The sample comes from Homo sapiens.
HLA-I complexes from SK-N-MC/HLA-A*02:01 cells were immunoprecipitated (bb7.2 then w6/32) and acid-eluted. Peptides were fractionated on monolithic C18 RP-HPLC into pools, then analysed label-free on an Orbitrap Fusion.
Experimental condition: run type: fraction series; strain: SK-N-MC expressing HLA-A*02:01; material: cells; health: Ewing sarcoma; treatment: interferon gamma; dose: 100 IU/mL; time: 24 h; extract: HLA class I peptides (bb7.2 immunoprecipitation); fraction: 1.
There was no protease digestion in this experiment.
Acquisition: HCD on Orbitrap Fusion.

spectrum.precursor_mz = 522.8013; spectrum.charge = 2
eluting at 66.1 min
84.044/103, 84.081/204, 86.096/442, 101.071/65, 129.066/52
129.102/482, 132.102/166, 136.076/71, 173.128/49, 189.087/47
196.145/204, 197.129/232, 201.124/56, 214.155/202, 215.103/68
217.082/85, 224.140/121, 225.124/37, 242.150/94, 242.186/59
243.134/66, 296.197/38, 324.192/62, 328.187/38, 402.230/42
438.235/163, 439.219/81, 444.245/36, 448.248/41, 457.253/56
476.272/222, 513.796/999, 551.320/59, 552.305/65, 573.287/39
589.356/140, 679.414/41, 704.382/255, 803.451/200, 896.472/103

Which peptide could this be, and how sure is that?
QLVDLKSEL
Match probability: 99%
Runners-up: none close

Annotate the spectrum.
{"precursor-H2O++": 513.796, "immonium L/I": 86.096, "y6": 704.382, "y4": 476.272, "immonium K-NH3": 84.081, "a2": 214.155, "y7": 803.451, "y1": 132.102, "b4-H2O": 438.235, "y5": 589.356, "b2-H2O": 224.140, "immonium E-H2O": 84.044, "b8-NH3": 896.472, "b2": 242.150, "internal-SE": 217.082, "b4-NH3": 439.219, "internal-VD": 215.103, "y2-H2O": 243.134, "a1": 101.071, "b5-NH3": 552.305, "b3-NH3": 324.192, "b5-H2O": 551.320, "internal-LK": 242.186, "b8++": 457.253, "internal-SE-CO": 189.087, "y7++": 402.230, "b8-H2O++": 448.248, "b6-H2O": 679.414, "internal-LVD": 328.187, "b2-NH3": 225.124, "internal-DLKS": 444.245}

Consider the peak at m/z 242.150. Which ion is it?
m/z 242.150 corresponds to b2, i.e. the first 2 residues (QL), charge 1+.

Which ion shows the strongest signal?
mz=513.796; ion=precursor-H2O++; description=the whole peptide after loss of water

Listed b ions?
b2 and b8.